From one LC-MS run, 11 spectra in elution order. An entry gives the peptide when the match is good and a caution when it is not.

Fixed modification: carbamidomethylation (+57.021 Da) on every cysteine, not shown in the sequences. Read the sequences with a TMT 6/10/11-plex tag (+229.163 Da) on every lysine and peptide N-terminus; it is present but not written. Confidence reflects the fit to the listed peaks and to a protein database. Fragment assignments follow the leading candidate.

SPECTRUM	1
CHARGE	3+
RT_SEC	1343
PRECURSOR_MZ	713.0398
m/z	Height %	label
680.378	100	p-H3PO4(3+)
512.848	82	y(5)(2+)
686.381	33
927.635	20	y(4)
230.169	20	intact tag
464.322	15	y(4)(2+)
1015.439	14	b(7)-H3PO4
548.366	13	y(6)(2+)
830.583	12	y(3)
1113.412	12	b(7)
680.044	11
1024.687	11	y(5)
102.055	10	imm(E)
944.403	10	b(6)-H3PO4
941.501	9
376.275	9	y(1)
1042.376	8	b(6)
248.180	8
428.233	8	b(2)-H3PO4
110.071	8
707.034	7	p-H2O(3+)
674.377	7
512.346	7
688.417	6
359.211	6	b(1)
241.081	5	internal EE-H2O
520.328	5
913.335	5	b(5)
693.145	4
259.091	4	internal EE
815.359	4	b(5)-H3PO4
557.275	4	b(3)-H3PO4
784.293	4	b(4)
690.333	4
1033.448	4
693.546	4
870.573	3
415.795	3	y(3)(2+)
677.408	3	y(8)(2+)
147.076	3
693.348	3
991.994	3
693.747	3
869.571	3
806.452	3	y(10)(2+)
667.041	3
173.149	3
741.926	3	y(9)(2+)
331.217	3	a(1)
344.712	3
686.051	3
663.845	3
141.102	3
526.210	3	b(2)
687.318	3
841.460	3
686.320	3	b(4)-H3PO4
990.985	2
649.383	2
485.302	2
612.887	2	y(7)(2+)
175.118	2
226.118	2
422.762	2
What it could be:
1. ES(ph)EEEEAPPPKK - very strong
Formula: C82[13C]12H153N17[15N]3O33P
Precursor mass error: +0.7 ppm

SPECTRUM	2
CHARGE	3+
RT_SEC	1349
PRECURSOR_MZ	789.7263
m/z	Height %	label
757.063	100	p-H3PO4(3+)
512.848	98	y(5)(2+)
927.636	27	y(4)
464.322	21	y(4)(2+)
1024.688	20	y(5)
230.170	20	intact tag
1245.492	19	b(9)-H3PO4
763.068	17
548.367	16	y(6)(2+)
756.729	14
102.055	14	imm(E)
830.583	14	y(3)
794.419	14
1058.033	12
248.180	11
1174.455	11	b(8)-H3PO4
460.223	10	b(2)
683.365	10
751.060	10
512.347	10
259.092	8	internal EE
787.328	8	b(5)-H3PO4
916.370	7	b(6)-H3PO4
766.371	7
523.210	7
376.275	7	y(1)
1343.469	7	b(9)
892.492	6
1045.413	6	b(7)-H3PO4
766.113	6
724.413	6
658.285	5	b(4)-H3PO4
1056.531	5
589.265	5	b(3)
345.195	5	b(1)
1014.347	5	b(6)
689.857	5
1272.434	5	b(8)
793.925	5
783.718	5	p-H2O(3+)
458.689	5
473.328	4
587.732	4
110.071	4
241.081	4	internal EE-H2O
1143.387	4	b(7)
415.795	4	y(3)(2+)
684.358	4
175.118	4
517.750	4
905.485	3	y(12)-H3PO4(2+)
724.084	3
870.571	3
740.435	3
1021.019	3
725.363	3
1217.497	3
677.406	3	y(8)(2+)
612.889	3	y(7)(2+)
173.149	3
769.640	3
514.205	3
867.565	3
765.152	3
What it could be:
1. DDES(ph)EEEEAPPPKK - very strong
Formula: C90[13C]12H163N19[15N]3O39P
Precursor mass error: +3.0 ppm

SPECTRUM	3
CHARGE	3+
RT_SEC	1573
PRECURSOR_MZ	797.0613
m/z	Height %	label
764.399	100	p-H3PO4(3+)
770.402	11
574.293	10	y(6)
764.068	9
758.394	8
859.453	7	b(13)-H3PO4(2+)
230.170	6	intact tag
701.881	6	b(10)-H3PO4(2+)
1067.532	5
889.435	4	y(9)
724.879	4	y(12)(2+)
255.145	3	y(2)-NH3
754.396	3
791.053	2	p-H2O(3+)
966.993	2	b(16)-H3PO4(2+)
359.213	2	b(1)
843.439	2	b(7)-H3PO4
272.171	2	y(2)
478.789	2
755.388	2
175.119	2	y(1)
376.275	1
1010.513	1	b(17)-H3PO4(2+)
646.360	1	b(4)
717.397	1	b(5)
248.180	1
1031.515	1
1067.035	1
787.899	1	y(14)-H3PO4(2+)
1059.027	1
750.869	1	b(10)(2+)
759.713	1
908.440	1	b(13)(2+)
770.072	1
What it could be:
1. ESSLAGS(ph)KSDLSN(deam)GSASPR - strong
Formula: C89[13C]8H164N25[15N]2O40P
Precursor mass error: +1.9 ppm

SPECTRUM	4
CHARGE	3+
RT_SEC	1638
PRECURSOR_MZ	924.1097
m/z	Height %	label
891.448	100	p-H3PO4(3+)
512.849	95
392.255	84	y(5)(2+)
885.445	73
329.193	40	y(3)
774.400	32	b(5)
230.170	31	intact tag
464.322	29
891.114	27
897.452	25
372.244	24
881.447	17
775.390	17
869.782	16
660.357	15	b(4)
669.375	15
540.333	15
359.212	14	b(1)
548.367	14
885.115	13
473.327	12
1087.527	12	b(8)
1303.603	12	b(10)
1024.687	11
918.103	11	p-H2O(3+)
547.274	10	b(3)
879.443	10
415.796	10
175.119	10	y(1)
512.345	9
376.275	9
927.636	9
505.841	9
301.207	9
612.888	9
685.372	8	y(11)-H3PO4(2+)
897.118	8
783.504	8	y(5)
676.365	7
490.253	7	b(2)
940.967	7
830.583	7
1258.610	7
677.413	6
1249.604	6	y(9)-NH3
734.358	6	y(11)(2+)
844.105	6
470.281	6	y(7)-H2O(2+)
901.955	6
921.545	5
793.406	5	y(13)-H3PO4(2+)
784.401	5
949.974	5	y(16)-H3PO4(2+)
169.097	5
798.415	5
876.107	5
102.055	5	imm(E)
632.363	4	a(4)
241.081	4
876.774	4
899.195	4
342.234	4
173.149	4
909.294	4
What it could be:
1. EMGINPTN(deam)TDSNT(ph)QSSPKPGR - weak
2. EMGINPTNTDSNTQSS(ph)PKPGR as its M+1 isotope - very weak

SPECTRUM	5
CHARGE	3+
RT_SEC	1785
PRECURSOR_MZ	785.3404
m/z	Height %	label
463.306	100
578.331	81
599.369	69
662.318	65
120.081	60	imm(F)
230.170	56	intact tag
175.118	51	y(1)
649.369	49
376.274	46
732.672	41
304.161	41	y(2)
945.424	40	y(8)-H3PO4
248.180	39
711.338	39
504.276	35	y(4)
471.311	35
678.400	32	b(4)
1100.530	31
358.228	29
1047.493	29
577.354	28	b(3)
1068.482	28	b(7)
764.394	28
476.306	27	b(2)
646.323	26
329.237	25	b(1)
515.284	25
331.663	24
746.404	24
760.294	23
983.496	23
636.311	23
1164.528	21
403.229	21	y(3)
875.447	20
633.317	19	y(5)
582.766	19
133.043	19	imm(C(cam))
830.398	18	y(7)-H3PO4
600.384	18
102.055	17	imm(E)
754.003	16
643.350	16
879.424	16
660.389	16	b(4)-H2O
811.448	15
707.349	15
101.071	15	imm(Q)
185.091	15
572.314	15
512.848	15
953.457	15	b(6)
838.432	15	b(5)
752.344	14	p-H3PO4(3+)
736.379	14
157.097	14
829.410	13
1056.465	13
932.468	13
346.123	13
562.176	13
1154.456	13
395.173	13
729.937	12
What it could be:
1. VFTTCDDNQDS(ph)QETVER as its M+1 isotope - strong
Formula: C89[13C]4H147N25[15N]O41PS

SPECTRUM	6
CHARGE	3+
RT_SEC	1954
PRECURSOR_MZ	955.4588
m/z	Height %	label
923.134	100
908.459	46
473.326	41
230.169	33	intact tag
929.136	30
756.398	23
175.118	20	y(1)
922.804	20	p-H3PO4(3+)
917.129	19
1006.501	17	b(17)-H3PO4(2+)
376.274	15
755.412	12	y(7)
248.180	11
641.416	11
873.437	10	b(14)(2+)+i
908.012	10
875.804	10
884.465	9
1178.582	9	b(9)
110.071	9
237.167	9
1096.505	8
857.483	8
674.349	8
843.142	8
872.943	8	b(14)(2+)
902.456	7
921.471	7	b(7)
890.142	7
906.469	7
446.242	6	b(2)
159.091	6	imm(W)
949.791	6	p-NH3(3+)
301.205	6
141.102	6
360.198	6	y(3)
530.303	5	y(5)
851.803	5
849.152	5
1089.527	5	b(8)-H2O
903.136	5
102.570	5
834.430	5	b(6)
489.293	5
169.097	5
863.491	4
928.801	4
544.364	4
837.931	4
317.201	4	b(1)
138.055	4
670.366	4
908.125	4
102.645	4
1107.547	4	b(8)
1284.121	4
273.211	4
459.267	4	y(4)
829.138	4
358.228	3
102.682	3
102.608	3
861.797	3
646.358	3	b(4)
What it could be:
1. SESLTSSWAPGQQRPTS(ph)PQAVANR - strong
Formula: C115[13C]4H192N36[15N]O43P
Precursor mass error: -9.5 ppm

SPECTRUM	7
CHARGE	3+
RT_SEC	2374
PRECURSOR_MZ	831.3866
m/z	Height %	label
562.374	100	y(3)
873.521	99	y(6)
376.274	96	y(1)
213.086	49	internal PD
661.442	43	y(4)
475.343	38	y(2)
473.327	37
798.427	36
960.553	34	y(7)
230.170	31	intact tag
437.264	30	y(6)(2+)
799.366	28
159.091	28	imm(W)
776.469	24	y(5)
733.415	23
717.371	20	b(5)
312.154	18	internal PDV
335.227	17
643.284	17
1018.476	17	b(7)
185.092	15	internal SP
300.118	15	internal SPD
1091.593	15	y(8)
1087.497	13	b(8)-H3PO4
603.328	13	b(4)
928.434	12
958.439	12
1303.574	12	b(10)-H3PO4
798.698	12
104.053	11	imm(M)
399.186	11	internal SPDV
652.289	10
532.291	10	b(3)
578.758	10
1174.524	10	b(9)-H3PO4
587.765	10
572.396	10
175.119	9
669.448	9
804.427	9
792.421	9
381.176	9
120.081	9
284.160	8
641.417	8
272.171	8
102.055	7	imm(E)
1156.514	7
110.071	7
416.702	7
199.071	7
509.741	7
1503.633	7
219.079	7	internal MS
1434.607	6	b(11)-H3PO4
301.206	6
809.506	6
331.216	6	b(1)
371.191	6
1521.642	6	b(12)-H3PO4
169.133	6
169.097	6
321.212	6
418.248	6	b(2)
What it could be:
1. TSNANDWS(ph)SEMSPDVSVK - moderate
2. TSNANDWSS(ph)EMSPDVSVK - very weak
The site of the modification is ambiguous.

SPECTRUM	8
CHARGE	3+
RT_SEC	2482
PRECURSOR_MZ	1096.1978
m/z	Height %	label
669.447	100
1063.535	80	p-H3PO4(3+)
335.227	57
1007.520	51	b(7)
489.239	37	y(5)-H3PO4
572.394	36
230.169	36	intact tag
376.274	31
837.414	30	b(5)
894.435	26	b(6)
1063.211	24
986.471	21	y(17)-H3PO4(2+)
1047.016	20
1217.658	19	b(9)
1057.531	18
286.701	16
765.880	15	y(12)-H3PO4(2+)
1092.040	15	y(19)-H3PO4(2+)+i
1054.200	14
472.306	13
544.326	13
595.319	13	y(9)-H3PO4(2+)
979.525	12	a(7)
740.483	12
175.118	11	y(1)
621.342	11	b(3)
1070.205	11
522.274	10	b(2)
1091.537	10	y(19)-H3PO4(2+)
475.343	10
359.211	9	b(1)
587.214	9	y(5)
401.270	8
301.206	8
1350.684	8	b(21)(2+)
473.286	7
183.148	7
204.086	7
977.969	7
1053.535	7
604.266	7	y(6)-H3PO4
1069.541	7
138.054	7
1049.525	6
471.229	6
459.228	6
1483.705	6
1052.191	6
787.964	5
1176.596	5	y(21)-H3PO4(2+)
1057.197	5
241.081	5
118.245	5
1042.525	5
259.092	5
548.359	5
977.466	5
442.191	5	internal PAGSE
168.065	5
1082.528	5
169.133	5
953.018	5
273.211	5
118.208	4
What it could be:
1. EYVTDGIPIPAGSEPEDEVKN(deam)GT(ph)SSR - strong
Formula: C132[13C]8H223N32[15N]2O54P
Precursor mass error: +0.6 ppm

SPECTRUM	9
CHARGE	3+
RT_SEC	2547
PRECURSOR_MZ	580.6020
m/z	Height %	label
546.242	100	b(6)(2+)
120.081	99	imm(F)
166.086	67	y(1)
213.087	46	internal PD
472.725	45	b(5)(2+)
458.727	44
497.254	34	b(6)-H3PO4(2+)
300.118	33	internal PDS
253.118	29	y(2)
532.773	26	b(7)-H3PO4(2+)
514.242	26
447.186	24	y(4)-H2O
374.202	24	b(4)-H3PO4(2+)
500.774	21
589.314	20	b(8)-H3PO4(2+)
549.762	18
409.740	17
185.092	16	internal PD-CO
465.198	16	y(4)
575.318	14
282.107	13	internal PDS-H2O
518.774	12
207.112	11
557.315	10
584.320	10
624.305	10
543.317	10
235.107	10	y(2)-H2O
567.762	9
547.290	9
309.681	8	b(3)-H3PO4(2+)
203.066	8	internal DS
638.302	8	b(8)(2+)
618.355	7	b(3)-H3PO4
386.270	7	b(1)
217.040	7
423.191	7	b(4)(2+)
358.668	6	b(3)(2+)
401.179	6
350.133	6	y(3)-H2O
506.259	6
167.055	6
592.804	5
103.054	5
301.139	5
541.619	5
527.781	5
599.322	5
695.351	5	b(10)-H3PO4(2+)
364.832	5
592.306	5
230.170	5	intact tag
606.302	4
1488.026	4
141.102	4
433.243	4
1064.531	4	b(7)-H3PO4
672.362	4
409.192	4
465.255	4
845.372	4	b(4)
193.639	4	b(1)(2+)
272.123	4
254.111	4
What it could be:
1. RYS(ph)EVM(ox)ALPDSF - very strong
Formula: C71[13C]4H116N16[15N]O26PS
Precursor mass error: +0.1 ppm

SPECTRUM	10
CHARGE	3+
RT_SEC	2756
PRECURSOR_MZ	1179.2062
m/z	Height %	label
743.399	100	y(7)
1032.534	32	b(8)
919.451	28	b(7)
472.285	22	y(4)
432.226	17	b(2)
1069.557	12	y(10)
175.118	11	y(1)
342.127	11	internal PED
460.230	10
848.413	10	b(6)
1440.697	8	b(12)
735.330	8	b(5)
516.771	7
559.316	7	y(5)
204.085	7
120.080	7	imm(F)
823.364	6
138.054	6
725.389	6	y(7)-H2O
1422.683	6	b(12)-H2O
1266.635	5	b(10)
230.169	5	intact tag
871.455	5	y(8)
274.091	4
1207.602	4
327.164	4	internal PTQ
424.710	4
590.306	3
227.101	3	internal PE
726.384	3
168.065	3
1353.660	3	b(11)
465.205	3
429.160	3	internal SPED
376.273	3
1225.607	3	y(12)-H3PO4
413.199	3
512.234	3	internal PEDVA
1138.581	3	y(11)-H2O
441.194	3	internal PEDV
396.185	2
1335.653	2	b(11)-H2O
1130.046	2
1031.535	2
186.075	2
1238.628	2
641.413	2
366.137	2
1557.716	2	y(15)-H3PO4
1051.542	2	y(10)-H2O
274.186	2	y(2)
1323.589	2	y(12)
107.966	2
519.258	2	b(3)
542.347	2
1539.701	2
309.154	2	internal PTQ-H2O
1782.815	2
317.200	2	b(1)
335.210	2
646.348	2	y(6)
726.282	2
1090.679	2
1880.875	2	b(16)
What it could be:
1. SN(deam)SSELAIFSSSPEDVATCS(ph)SPTQPSSPTVR - strong
Formula: C141[13C]4H233N37[15N]O60PS
Precursor mass error: +1.6 ppm

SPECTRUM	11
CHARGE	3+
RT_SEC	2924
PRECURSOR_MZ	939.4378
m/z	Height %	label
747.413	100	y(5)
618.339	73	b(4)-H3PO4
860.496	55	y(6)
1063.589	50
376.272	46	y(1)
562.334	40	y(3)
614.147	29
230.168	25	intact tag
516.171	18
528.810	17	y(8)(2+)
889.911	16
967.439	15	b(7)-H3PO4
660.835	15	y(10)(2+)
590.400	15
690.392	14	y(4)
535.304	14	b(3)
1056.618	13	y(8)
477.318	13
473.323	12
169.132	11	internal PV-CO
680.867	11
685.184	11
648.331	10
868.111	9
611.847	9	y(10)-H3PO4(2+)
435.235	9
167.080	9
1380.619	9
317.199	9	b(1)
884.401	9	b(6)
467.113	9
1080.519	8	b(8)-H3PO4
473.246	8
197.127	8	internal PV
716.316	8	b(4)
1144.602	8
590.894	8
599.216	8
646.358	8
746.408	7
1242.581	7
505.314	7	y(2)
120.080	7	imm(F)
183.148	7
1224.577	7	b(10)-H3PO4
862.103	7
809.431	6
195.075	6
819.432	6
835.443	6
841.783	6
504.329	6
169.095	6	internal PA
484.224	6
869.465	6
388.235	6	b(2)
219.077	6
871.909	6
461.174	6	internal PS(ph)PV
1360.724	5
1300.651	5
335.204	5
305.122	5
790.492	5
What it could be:
1. SAFT(ph)PAT(ph)LSGSSPS(ph)PVLGQGEK - moderate
2. SAFT(ph)PATLSGSS(ph)PS(ph)PVLGQGEK - very weak
The site of the modification is ambiguous.

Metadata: Derived from Danio rerio. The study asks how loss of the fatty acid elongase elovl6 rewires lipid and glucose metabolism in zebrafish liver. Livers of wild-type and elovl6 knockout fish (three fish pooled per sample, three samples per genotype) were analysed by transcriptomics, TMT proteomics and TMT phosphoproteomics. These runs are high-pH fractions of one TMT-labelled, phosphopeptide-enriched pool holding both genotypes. The sample: material: liver; extract: IMAC phosphopeptide enrichment; tmt mix: wild type and elovl6 knockout livers. Digestion of the proteins employed trypsin. Spectra from Q Exactive Plus, fragmentation method HCD.